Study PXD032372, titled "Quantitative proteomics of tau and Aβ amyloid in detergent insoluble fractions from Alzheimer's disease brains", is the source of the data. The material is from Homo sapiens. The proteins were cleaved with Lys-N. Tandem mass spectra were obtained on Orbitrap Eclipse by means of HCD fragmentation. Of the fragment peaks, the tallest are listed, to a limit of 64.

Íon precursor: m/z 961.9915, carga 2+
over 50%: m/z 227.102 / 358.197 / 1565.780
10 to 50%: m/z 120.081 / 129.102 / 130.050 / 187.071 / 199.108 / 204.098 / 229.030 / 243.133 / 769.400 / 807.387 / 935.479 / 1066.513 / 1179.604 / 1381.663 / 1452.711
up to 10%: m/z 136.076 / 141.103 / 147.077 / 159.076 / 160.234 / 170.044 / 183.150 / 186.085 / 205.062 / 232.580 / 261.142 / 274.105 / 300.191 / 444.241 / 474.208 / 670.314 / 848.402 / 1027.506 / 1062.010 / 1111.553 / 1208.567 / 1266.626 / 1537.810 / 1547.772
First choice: KVSSFEEKMISDAIPEL - 0.99
Modified residues: none
Molecular formula: C85H139N19O29S
Calculated monoisotopic mass: 1921.9707 Da
Error: -1.2 ppm
Backbone bonds with an ion: 10 of 16
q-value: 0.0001
Precursor neutral mass: 1921.968 Da
Matched peaks: imm. F 120.081; int. DA-CO 159.076; int. DA 187.071; int. PE-CO 199.108; int. PE 227.102; y2-H2O 243.133; y2 261.142; y3 358.197; b7 807.387; y15^2 848.402; b8 935.479; b9 1066.513; b10 1179.604; b11 1266.626; b12 1381.663; b13 1452.711; b14-H2O 1547.772; b14 1565.780